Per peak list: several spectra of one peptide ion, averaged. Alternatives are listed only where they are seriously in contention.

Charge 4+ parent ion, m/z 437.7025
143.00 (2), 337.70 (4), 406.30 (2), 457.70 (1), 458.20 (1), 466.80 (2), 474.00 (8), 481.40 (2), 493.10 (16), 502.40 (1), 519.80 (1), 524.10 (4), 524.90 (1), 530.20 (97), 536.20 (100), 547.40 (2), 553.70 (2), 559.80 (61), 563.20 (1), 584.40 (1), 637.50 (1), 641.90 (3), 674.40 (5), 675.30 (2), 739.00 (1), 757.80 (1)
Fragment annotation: y_6 (674.40), y_6^2 (337.70), y_11^2 (641.90), y_12^3 +H (474.00), y_13^3 +G (493.10), y_14^3 +E (536.20), y_15^3 +A (559.80), y_14-H2O^3 (530.20), y_6 13C (675.30)
Match: AAEGHDENIHPDEVSK, almost certain, 99%
Mods: none | Formula: C72H110N22O29 | Monoisotopic mass: 1746.7809 Da | Explained intensity: 92% | Backbone bonds with an ion: 6 of 15 | Protein match: Phosphoribosylaminoimidazole-succinocarboxamide synthase (ade7, Q9UUB4) | Location: 159-174 | Taxon: Schizosaccharomyces pombe | Order not shown by the fragments: D6-H10, P11-K16

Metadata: The sample is from Schizosaccharomyces pombe. Acquired with CID fragmentation. Low-resolution MS/MS; allow 0.5 m/z on fragment masses.